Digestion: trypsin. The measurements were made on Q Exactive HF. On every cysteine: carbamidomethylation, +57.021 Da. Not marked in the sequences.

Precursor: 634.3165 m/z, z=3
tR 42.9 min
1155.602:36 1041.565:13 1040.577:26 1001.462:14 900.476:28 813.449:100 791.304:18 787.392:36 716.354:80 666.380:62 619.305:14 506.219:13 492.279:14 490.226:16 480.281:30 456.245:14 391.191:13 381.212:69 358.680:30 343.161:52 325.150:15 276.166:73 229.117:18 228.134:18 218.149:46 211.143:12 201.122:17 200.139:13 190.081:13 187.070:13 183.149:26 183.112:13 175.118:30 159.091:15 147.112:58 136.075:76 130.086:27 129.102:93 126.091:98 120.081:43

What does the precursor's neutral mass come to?
1899.928 Da, from (m/z − 1.00728) × 3.

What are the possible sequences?
KVCQDCPLLAPLN(deam)DTR, almost certain

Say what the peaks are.
y6	716.354
y2	276.166
y7	787.392
y1	175.118
y6^2	358.680
y8	900.476
y5	619.305
y4	506.219
y3	391.191
b2-NH3	211.143

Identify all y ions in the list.
y1, y2, y3, y4, y5, y6, y7 and y8.

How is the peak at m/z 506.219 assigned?
That peak, m/z 506.219, is y4: the last 4 residues (NDTR), charge 1+.